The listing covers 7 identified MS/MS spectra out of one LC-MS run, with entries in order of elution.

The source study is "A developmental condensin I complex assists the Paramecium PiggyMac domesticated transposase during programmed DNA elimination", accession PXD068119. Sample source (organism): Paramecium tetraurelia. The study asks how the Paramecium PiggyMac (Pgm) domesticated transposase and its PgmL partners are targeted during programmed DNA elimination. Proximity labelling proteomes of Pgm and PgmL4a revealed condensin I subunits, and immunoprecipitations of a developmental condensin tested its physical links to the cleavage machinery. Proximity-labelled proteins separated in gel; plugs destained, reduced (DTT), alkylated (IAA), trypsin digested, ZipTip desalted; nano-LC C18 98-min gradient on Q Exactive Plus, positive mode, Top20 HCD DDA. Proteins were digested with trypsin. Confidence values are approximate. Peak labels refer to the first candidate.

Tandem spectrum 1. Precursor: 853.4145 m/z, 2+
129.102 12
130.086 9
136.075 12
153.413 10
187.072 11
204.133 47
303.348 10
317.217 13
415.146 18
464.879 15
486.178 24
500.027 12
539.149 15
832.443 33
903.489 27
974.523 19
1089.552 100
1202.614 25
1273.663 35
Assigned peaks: 204.133 (y2), 317.217 (y3), 832.443 (y9), 903.489 (y10), 974.523 (y11), 1089.552 (y12), 1202.614 (y13), 1273.663 (y14), 129.102 (y1-H2O), 130.086 (y1-NH3), 415.146 (b4-H2O), 486.178 (b5-H2O), 187.072 (int(DA))
Possible identities: {"ESTDALDAAGNTTAAIGK": "fairly confident"}
Modified residues: none | Mass error: -1.3 ppm

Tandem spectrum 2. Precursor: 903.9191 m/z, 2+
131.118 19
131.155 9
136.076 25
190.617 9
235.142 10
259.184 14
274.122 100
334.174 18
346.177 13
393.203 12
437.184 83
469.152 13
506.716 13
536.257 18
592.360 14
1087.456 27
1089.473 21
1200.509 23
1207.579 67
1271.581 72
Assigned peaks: 1087.456 (y8), 1271.581 (y10), 274.122 (b2), 437.184 (b3), 536.257 (b4), 1207.579 (y10-CH4SO), 334.174 (int(YVA)), 136.076 (imm. Y)
Possible identities: {"LC[Carbamidomethyl]YVALDYEEEM[Oxidation]KK": "fairly confident"}
Modified residues: carbamidomethylation on C2 and oxidation on M12 | Mass error: +1.1 ppm

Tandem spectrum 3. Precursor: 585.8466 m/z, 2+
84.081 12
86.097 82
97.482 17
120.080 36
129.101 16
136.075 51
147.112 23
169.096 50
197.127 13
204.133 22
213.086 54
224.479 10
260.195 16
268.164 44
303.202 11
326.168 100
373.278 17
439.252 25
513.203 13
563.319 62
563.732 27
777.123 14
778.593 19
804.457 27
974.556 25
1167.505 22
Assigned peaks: 147.112 (y1), 204.133 (y2), 303.202 (y3), 563.319 (y5), 804.457 (y7), 974.556 (y9), 197.127 (b2), 268.164 (b3), 129.101 (y1-H2O), 169.096 (int(PA)), 84.081 (imm. K-NH3), 86.097 (imm. L/I), 136.075 (imm. Y)
Possible identities: {"VPAVLQPYVGK": "confident"}
Modified residues: none | Mass error: -1.9 ppm

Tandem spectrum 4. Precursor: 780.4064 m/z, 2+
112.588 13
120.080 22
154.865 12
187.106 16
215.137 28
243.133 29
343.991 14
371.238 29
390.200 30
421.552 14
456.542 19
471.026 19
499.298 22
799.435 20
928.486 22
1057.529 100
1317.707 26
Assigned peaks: 371.238 (y3), 499.298 (y4), 799.435 (y7), 928.486 (y8), 1057.529 (y9), 243.133 (b2), 390.200 (b3), 215.137 (a2), 120.080 (imm. F)
Possible identities: {"EIFLEESNVQPVR": "confident"}
Modified residues: none | Mass error: -0.6 ppm

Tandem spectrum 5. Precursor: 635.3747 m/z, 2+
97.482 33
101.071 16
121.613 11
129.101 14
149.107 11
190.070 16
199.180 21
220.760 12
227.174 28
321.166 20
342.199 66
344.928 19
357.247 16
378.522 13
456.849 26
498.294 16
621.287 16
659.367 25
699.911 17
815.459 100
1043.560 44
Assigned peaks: 357.247 (y3), 659.367 (y7), 815.459 (y9), 1043.560 (y11), 227.174 (b2), 342.199 (b3), 129.101 (y1-H2O), 199.180 (a2)
Possible identities: {"ILDIGVGTGSPLK": "fairly confident"}
Modified residues: none | Mass error: +0.7 ppm

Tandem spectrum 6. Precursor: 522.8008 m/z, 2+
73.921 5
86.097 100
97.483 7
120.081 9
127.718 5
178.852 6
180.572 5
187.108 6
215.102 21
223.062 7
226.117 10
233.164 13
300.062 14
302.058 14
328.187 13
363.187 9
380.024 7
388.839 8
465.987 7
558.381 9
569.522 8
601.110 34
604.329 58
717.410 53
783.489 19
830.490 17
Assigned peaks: 363.187 (y3), 604.329 (y6), 717.410 (y7), 830.490 (y8), 215.102 (b2), 328.187 (b3), 187.108 (a2), 86.097 (imm. L/I)
Possible identities: {"VDILGALSEK": "fairly confident"}
Modified residues: none | Mass error: +0.7 ppm

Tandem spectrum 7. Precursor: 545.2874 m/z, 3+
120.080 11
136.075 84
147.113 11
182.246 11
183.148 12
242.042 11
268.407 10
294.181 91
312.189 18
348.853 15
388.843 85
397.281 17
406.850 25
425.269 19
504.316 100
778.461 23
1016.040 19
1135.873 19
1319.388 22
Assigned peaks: 147.113 (y1), 294.181 (y2), 504.316 (y4), 312.189 (b3), 425.269 (b4), 183.148 (a2), 397.281 (a4), 120.080 (imm. F), 136.075 (imm. Y)
Possible identities: {"LPTIPSDENYPIFK": "fairly confident"}
Modified residues: none | Mass error: +0.3 ppm